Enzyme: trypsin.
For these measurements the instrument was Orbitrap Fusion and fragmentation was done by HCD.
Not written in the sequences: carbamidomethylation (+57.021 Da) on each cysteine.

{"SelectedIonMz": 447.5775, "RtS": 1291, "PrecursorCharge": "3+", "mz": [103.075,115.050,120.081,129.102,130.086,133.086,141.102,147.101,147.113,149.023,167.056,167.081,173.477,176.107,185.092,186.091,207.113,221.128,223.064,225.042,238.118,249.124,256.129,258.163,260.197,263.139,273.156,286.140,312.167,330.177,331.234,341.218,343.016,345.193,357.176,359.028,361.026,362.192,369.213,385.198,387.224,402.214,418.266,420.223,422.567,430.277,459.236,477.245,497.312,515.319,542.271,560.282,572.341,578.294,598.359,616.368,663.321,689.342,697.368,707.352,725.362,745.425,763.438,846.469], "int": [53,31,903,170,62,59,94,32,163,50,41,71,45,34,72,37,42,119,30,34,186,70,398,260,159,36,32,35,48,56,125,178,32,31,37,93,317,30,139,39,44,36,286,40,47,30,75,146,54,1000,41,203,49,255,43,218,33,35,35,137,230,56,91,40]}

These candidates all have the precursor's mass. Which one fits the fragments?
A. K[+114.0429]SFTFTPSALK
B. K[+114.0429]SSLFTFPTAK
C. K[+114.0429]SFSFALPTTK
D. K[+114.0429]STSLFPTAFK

A, K[+114.0429]SFTFTPSALK. b and y ions that find a matching peak: 12 for A, 2 for B, 3 for C and 2 for D.

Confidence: 99%
Peak labels:
147.113: y1 +K
260.197: y2 +L
331.234: y3 +A
418.266: y4 +S
515.319: y5 +P
258.163: y5++
616.368: y6 +T
763.438: y7 +F
330.177: b2 +K[+114.0429]S
477.245: b3 +F
578.294: b4 +T
725.362: b5 +F
129.102: y1-H2O
130.086: y1-NH3
497.312: y5-H2O
598.359: y6-H2O
745.425: y7-H2O
846.469: y8-H2O
312.167: b2-H2O
459.236: b3-H2O
560.282: b4-H2O
707.352: b5-H2O
697.368: a5
167.081: internal PS-H2O
185.092: internal PS
221.128: internal FT-CO
238.118: internal PSA-H2O
249.124: internal FT
256.129: internal PSA
286.140: internal TPS
357.176: internal TPSA
369.213: internal PSAL
120.081: immonium F